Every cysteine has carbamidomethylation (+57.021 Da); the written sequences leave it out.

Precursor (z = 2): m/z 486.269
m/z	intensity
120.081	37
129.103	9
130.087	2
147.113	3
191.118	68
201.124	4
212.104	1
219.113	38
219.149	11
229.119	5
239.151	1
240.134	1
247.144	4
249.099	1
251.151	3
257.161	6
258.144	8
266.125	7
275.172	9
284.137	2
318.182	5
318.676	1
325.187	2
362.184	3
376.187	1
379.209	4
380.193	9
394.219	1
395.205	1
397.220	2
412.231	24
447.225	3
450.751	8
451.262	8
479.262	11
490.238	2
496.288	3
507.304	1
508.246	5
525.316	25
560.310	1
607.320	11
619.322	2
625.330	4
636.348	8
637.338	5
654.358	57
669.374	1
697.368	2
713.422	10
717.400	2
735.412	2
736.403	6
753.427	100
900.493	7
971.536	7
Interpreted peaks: y1 +K (147.113); y2 +Q (275.172); y3 +H (412.231); y4 +L (525.316); y5 +E (654.358); y6 +V (753.427); y7 +F (900.493); y7++ (450.751); b2 +AF (219.113); b3 +V (318.182); b4 +E (447.225); b5 +L (560.310); b6 +H (697.368); y1-H2O (129.103); y1-NH3 (130.087); y2-H2O (257.161); y2-NH3 (258.144); y3-H2O (394.219); y3-NH3 (395.205); y4-H2O (507.304); y5-H2O (636.348); y5-NH3 (637.338); y5-H2O++ (318.676); y6-H2O (735.412); y6-NH3 (736.403); a2 (191.118); a6 (669.374); parent (971.536); internal-VE-CO (201.124); internal-FV-CO (219.149); internal-VE (229.119); internal-FV (247.144); internal-LH (251.151); internal-HQ (266.125); internal-ELH-H2O (362.184); internal-FVE (376.187); internal-LHQ (379.209); internal-ELH (380.193); internal-VELH (479.262); Imm-F (120.081)
Candidate: AFVELHQK
Confidence in the match: 99%
Could also be: n/a
Mods: none | Calculated monoisotopic mass: 970.5236 Da | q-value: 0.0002 | From protein: Prefoldin subunit 1 (LOC113495979, A0A7E5VR98) | Location: 12-19 | Order not fixed by the main ion series: none

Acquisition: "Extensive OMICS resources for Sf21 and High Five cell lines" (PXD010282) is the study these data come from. The study's record names Spodoptera frugiperda and Trichoplusia ni. Experimental condition: strain: High Five; material: cells; extract: tryptic peptides, high pH reversed-phase prefractionated; method: MaxQuant Andromeda peak list, HCD FTMS. Peptides were generated by digestion with trypsin. Multiply charged fragments may be listed at their singly charged m/z, since the data were charge-deconvoluted.